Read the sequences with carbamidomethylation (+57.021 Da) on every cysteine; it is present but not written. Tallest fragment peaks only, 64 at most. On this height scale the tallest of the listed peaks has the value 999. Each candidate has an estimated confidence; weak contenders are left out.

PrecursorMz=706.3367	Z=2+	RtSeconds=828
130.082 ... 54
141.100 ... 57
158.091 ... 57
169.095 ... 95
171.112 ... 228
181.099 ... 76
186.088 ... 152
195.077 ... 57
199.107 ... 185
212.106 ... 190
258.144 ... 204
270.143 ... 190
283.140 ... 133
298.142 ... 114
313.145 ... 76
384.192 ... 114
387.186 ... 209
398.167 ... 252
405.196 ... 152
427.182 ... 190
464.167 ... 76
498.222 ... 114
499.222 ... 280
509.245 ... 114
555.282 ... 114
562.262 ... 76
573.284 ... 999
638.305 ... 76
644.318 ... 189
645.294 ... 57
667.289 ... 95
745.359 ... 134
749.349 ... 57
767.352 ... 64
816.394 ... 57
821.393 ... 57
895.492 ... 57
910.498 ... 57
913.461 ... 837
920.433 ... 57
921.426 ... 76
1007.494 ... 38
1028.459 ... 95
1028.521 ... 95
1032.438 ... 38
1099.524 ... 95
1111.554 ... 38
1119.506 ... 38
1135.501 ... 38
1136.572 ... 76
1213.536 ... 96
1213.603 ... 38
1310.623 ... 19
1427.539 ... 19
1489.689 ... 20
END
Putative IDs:
1) TPNADPATAPAEEK (prob. 99%)
Error: -2.7 ppm; Matched intensity: 72%; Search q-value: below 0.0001
Fragment ions:
mz,ion
158.091,internal NA-CO
169.095,internal PA
171.112,a(2)
181.099,b(2)-H2O
186.088,internal NA
199.107,b(2)
258.144,y(2)-H2O
270.143,internal PAT
283.140,internal PNA
313.145,b(3)
384.192,b(4)
387.186,y(3)-H2O
398.167,internal PNAD
405.196,y(3)
427.182,internal PAEE
499.222,b(5)
555.282,y(5)-H2O
573.284,y(5)
644.318,y(6)
745.359,y(7)
816.394,y(8)
821.393,b(9)-H2O
913.461,y(9)
1007.494,b(11)
1099.524,y(11)
1119.506,b(12)-NH3
1310.623,y(13)

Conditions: The analysed material came from Oryctolagus cuniculus cuniculus. Sample details: strain: paternal line R; material: spermatozoa. Digestion of the proteins employed trypsin. Recorded on TripleTOF 5600.